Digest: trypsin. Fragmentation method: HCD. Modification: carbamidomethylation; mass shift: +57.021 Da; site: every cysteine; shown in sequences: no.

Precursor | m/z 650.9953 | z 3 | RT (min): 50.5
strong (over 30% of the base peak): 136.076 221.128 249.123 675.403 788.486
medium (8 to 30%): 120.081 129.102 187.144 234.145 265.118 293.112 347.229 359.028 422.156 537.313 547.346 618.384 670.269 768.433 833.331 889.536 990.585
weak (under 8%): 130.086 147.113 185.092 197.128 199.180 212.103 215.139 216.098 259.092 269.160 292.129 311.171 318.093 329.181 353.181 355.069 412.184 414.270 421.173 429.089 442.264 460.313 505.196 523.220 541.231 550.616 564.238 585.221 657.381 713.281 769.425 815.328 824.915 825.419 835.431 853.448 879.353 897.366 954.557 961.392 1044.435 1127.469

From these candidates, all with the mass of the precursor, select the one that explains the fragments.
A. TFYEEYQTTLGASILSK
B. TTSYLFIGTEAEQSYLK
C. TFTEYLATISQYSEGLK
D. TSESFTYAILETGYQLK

The peptide is TFYEEYQTTLGASILSK (A). Matching b and y ions: 16 for A, 1 for B, 2 for C and 1 for D.

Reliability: 99%
Matched peaks: 120.08 is imm. F; 129.10 is y1-H2O; 130.09 is y1-NH3; 136.08 is imm. Y; 147.11 is y1; 187.14 is int(TL-CO); 197.13 is int(TL-H2O); 215.14 is int(TL); 216.10 is int(GAS); 221.13 is a2; 234.15 is y2; 249.12 is b2; 259.09 is int(EE); 265.12 is int(YE-CO); 292.13 is int(YQ); 293.11 is int(YE); 329.18 is int(LGAS); 347.23 is y3; 412.18 is b3; 421.17 is int(EYQ); 422.16 is int(YEE); 460.31 is y4; 523.22 is b4-H2O; 541.23 is b4; 547.35 is y5; 585.22 is int(YEEY); 618.38 is y6; 670.27 is b5; 675.40 is y7; 788.49 is y8; 815.33 is b6-H2O; 833.33 is b6; 889.54 is y9; 961.39 is b7; 990.59 is y10; 1044.44 is b8-H2O